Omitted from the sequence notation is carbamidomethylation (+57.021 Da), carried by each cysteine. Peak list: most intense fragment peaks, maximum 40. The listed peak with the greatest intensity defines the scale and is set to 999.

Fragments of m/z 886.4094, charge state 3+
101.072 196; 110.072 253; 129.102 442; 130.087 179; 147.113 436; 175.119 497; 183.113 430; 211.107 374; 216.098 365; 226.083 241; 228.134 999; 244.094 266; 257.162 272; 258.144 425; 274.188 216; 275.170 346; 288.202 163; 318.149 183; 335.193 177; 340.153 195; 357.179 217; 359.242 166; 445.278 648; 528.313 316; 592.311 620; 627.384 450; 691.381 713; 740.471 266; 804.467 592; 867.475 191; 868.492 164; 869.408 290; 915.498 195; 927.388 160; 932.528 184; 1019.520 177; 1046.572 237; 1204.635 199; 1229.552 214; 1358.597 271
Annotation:
147.11 y1 +K
275.17 y2 +Q
445.28 y4 +GI
592.31 y5 +M(+15.99)
691.38 y6 +V
804.47 y7 +L
932.53 y8 +Q
1046.57 y9 +N
1204.64 y11 +GT
228.13 b2 +LN
357.18 b3 +E
927.39 b16²⁺
129.10 y1-H2O
130.09 y1-NH3
257.16 y2-H2O
258.14 y2-NH3
528.31 y5-CH4SO
627.38 y6-CH4SO
740.47 y7-CH4SO
915.50 y8-NH3
211.11 b2-NH3
340.15 b3-NH3
216.10 internal-TN
226.08 internal-NE-H2O
244.09 internal-NE
318.15 internal-M(+15.99)GI
101.07 immonium Q
110.07 immonium H
Sequence: LNESDEQHQENEGTNQLVM(+15.99)GIQK (0.99)
Elemental formula: C107H173N33O44S
Bonds covered: 11 of 22
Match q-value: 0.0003
Protein match: Transcription initiation factor TFIID subunit 7 (TAF7, Q15545)
Residues: 261-283
Organism: Homo sapiens
Order not shown by the fragments: L1-N2, S4-E12, G13-T14, G20-I21

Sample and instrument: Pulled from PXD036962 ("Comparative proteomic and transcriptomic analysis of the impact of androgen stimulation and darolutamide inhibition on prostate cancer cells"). The sample derives from Homo sapiens. Conditions of this sample: strain: VCaP; material: prostate cancer cell line. Digestion protease: trypsin. Recorded with HCD fragmentation (instrument: Q Exactive Plus).